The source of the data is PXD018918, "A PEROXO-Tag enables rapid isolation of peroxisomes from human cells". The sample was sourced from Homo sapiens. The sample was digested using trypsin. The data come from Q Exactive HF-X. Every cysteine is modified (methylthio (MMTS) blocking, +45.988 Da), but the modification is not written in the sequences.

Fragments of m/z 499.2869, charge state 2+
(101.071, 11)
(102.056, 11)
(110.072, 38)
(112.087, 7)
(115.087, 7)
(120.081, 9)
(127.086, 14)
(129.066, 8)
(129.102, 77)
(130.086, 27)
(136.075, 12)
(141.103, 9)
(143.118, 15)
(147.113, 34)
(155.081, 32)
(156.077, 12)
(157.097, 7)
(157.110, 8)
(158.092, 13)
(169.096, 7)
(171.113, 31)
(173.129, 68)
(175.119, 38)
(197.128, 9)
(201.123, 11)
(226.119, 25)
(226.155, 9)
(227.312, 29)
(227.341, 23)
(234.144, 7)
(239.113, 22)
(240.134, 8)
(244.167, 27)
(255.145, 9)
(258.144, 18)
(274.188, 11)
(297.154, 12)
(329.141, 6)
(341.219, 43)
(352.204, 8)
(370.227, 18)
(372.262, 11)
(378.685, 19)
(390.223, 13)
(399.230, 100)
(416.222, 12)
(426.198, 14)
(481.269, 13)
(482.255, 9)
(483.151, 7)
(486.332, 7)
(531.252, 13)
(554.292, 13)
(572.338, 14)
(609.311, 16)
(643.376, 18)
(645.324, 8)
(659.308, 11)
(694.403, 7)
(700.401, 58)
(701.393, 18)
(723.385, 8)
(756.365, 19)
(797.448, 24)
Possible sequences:
1. SIPGAAEKPK: secure, 99%
PTMs: none | Chemical formula: C44H76N12O14 | Monoisotopic mass: 996.5604 Da | Matched intensity: 46% | Backbone bonds with an ion: 7 of 9 | From protein: G2 and S phase-expressed protein 1 (GTSE1, Q9NYZ3)
What each peak is:
mz,ion
147.113,y1
244.167,y2
372.262,y3
572.338,y5
643.376,y6
700.401,y7
797.448,y8
399.230,y8++
201.123,b2
129.102,y1-H2O
130.086,y1-NH3
226.155,y2-H2O
390.223,y8-H2O++
173.129,a2
226.119,PGA internal
297.154,PGAA internal
426.198,PGAAE internal
554.292,PGAAEK internal
102.056,immonium E